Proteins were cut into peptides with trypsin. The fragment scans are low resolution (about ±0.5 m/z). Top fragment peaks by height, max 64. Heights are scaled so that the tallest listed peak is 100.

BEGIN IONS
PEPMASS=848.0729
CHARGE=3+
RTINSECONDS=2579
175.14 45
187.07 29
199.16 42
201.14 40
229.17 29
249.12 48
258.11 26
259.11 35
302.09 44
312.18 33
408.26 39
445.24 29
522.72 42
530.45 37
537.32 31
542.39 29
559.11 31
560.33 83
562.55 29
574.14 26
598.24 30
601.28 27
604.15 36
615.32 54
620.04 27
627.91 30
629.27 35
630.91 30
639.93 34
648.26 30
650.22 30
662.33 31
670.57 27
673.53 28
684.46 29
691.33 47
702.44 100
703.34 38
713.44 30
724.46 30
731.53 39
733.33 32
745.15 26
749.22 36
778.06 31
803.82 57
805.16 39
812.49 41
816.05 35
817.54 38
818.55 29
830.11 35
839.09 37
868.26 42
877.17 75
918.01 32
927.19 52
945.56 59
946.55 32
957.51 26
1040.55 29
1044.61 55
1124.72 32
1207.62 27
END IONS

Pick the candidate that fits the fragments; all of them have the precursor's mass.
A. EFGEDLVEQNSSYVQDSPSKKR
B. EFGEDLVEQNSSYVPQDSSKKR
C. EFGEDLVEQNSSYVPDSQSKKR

Answer: A, EFGEDLVEQNSSYVQDSPSKKR. Ion types: b and y; matched: 14 for A, 11 for B and 12 for C.

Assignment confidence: firm
Fragment assignments:
m/z 175.14: y1+
m/z 249.12: a2+
m/z 259.11: b2-H2O+
m/z 445.24: b4-H2O+
m/z 542.39: y14+++
m/z 615.32: y5+
m/z 648.26: y11++
m/z 684.46: y6-H2O+
m/z 691.33: b6+
m/z 702.44: y6+
m/z 703.34: y6+ isotope
m/z 805.16: y21+++
m/z 812.49: y14++
m/z 817.54: y7+
m/z 877.17: y15++
m/z 945.56: y8+
m/z 946.55: y8+ isotope
m/z 1040.55: y18++
m/z 1044.61: y9+